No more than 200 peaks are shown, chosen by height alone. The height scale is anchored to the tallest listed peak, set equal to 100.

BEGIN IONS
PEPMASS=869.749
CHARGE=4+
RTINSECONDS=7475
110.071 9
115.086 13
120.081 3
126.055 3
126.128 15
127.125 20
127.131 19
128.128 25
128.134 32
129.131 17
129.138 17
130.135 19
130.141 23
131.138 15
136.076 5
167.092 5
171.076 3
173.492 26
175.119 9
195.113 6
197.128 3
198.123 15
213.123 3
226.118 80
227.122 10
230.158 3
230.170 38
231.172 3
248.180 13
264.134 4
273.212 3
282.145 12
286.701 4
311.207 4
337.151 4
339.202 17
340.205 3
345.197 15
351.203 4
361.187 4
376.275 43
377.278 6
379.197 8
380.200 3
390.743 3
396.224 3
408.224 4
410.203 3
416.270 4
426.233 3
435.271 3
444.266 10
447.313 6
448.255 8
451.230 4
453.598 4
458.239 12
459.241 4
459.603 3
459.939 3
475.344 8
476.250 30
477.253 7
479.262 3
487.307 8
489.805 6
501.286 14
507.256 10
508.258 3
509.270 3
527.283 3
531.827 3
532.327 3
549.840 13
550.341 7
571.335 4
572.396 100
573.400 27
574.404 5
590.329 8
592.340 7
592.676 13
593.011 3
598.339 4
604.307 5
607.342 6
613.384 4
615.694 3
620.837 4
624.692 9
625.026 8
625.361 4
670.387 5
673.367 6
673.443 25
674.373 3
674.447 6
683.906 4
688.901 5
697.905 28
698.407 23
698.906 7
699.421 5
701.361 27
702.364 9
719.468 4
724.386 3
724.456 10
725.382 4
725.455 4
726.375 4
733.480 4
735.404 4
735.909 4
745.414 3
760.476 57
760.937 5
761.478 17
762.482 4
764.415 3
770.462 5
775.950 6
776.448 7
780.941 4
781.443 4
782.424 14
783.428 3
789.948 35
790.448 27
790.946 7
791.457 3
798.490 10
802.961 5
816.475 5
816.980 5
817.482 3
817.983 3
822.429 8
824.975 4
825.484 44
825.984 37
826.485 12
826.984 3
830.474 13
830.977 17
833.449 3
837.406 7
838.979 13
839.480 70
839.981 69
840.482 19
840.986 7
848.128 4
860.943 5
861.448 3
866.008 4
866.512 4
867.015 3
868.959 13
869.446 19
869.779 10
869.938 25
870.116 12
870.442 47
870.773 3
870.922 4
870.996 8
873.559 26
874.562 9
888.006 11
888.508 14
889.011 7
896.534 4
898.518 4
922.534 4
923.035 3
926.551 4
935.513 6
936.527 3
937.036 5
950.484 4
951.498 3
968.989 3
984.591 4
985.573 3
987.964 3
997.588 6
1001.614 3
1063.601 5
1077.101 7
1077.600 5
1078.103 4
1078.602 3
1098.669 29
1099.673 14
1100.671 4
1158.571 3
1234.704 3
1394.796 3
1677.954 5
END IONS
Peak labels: 126.13 -> reporter ion | 127.13 -> reporter ion | 127.13 -> reporter ion | 128.13 -> reporter ion | 128.13 -> reporter ion | 129.13 -> reporter ion | 129.14 -> reporter ion | 130.14 -> reporter ion | 130.14 -> reporter ion | 131.14 -> reporter ion | 195.11 -> int. PP | 197.13 -> int. VP | 198.12 -> int. PQ-CO | 226.12 -> int. PQ | 227.12 -> int. PQ isotope | 230.17 -> tag ion | 231.17 -> tag ion isotope | 264.13 -> int. PPS-H2O | 282.15 -> int. PPS | 286.70 -> y3 2+ | 339.20 -> int. PQI | 340.21 -> int. PQI isotope | 345.20 -> b1 | 351.20 -> int. VGPP | 376.28 -> y1 | 377.28 -> y1 isotope | 379.20 -> int. PPSP | 380.20 -> int. PPSP isotope | 410.20 -> int. PSPQ | 416.27 -> a2 | 426.23 -> int. PQIS | 444.27 -> b2 | 451.23 -> int. PQPQ | 475.34 -> y2 | 476.25 -> int. PPPPS | 477.25 -> int. PPPPS isotope | 501.29 -> b3 | 507.26 -> int. PPSPQ | 508.26 -> int. PPSPQ isotope | 527.28 -> int. PQIST | 549.84 -> y8 2+ | 550.34 -> y8 2+ isotope | 572.40 -> y3 | 573.40 -> y3 isotope | 574.40 -> y3 2nd isotope | 598.34 -> b4 | 604.31 -> int. PPPSPQ | 613.38 -> int. PASK[+229.1629] | 673.44 -> y4 | 674.45 -> y4 isotope | 688.90 -> b10-H2O 2+ | 697.91 -> b10 2+ | 698.41 -> b10 2+ isotope | 698.91 -> b10 2+ 2nd isotope | 760.48 -> y5 | 761.48 -> y5 isotope | 762.48 -> y5 2nd isotope | 764.42 -> b6-H2O | 780.94 -> b12-H2O 2+ | 781.44 -> b12-H2O 2+ isotope | 782.42 -> b6 | 783.43 -> b6 isotope | 789.95 -> b12 2+ | 790.45 -> b12 2+ isotope | 790.95 -> b12 2+ 2nd isotope | 802.96 -> y13 2+ | 830.47 -> b13-H2O 2+ | 830.98 -> b13-H2O 2+ isotope | 839.48 -> b13 2+ | 839.98 -> b13 2+ isotope | 840.48 -> b13 2+ 2nd isotope | 840.99 -> b13 2+ 3rd isotope | 873.56 -> y6 | 874.56 -> y6 isotope | 888.01 -> b14 2+ | 888.51 -> b14 2+ isotope | 889.01 -> b14 2+ 2nd isotope | 984.59 -> y7-NH3 | 1001.61 -> y7 | 1077.10 -> b18 2+ | 1077.60 -> b18 2+ isotope | 1078.10 -> b18 2+ 2nd isotope | 1078.60 -> b18 2+ 3rd isotope | 1098.67 -> y8 | 1099.67 -> y8 isotope | 1100.67 -> y8 2nd isotope | 1394.80 -> b10 | 1677.95 -> b13
Best hit: [+229.1629]-DVGPPSPASK[+229.1629]PSVPPPPSPQPQISTPVK[+229.1629] (0.99)
Modified residues: a TMT 6/10/11-plex tag on the N-terminus, a TMT 6/10/11-plex tag on K10 and a TMT 6/10/11-plex tag on K28; Theoretical neutral mass: 3474.9695 Da; Share of listed intensity explained: 64%; Cleavages seen: 19 of 27; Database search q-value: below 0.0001

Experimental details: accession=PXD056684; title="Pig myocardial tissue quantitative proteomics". The origin of the sample is Sus scrofa domesticus. Sample conditions: strain: Large White; material: myocardial tissue. The enzyme used for digestion was trypsin. Which instrument and fragmentation? Orbitrap Fusion and HCD.